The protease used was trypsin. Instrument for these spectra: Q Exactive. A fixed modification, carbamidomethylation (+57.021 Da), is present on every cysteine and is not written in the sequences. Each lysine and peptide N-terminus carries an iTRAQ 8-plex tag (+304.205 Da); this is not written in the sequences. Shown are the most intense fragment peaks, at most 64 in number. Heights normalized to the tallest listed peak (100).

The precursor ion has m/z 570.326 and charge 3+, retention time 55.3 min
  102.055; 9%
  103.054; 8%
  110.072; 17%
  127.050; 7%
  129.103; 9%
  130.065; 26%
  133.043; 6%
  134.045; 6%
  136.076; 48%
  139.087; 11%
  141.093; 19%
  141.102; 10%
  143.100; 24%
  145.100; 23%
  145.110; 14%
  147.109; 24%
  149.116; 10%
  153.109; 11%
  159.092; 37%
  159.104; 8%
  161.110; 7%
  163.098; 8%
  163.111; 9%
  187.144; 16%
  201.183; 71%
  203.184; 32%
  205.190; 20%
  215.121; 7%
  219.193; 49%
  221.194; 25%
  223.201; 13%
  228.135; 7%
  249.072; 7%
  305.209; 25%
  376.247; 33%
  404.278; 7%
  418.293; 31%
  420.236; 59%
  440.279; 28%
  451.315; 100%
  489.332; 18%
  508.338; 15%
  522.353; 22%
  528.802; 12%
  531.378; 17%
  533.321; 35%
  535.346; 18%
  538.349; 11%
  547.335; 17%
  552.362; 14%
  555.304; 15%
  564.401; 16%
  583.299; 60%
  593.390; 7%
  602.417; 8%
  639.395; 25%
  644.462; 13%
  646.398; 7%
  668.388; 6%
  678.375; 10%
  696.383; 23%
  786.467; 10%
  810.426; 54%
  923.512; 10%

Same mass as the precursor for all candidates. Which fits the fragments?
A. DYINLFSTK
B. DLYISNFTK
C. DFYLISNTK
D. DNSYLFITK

A

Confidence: 0.99
Fragment matches: imm(Y) at 136.076, cleaved tag at 305.209, b1 at 420.236, y1 at 451.315, y2 at 552.362, a2 at 555.304, b2 at 583.299, y3 at 639.395, a3 at 668.388, b3-H2O at 678.375, b3 at 696.383, y4 at 786.467, b4 at 810.426, b5 at 923.512